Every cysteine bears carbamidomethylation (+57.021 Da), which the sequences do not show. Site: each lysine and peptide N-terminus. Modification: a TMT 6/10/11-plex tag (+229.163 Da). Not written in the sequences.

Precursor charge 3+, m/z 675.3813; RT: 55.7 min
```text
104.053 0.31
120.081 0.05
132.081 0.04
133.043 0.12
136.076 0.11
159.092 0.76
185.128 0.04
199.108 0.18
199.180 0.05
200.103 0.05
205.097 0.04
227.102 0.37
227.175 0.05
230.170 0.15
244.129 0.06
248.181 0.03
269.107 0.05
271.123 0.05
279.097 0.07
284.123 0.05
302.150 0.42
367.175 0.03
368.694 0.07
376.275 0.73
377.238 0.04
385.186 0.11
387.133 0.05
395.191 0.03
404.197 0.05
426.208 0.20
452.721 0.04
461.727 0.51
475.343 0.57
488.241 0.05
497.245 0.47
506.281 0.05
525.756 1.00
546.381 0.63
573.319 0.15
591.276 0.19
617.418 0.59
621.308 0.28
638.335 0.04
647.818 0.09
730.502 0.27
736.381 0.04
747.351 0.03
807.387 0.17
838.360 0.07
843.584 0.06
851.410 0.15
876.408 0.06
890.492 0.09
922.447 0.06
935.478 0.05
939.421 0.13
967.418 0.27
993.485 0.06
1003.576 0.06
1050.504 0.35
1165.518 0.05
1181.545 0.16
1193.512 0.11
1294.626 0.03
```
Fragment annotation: 376.275 y1, 546.381 y3, 617.418 y4, 475.343 y2, 1050.504 b9, 104.053 immonium M, 730.502 y5, 1181.545 b10, 851.410 b6, 230.170 whole tag, 573.319 b4, 136.076 immonium Y, 843.584 y6, 993.485 b8, 922.447 b7, 200.103 AAG internal, 736.381 b5, 1294.626 b11
Call: SANAYDAAGMLLAAVK [very high]
Modifications: only the fixed ones | Calculated mass: 2023.1178 Da | Precursor error: +2.1 ppm | Matched intensity: 40% | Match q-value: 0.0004 | Precursor neutral mass: 2023.122 Da | Specificity: one end was not made by the enzyme | Residues whose order the peaks leave open: S1-A4

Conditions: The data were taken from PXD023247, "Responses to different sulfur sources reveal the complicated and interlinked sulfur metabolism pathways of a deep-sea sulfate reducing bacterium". Source organism: Oceanidesulfovibrio marinus. Recorded for this sample: run type: fraction series; strain: CS1; material: cells. The proteins were cleaved with trypsin. MS instrument: Q Exactive Plus | fragmentation: HCD.